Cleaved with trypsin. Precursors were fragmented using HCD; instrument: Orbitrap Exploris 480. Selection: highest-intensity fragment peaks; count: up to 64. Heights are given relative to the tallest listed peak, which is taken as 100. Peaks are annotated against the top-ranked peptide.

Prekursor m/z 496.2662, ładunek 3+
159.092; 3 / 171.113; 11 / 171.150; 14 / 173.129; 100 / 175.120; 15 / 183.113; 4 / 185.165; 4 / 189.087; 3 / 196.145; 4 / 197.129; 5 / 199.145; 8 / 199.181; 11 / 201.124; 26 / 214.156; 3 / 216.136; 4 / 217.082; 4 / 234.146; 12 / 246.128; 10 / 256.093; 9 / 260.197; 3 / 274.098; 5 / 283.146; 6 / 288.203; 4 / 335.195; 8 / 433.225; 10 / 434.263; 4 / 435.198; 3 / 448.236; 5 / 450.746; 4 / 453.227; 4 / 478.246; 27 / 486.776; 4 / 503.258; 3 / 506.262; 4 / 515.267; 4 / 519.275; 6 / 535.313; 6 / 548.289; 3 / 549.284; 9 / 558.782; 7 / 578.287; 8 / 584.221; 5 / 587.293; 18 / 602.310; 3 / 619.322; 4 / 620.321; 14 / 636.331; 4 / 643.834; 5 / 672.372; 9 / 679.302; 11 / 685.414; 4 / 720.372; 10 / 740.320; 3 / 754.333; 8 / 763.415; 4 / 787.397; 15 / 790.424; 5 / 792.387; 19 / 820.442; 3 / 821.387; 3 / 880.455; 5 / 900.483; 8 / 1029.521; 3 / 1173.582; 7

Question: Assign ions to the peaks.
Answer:
m/z 234.15: y2+ +SK
m/z 335.20: y3+ +T
m/z 434.26: y4+ +V
m/z 535.31: y5+ +T
m/z 672.37: y6+ +H
m/z 787.40: y7+ +D
m/z 900.48: y8+ +I
m/z 450.75: y8++
m/z 1029.52: y9+ +E
m/z 515.27: y9++
m/z 558.78: y10++ +S
m/z 1173.58: y11+ +G
m/z 643.83: y12++ +I
m/z 201.12: b2+ +SL
m/z 216.14: y2-H2O+
m/z 159.09: y3-H2O++
m/z 506.26: y9-H2O++
m/z 578.29: y11-H2O++
m/z 183.11: b2-H2O+
m/z 173.13: a2+
m/z 171.11: int(IG)
m/z 189.09: int(TS)
m/z 217.08: int(SE)

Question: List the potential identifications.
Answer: SLIGSEIDHTVTSK
Match confidence: almost certain, 99%

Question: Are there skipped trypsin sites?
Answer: Missed sites: 0.

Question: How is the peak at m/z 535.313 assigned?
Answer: m/z 535.313 is identified as y5+, representing the last 5 residues (TVTSK), charge 1+.

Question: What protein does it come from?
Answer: Nesprin-1 (A0A8R2LZE5), residues 12991 to 13004; the same sequence is also encoded elsewhere (other genes: 8).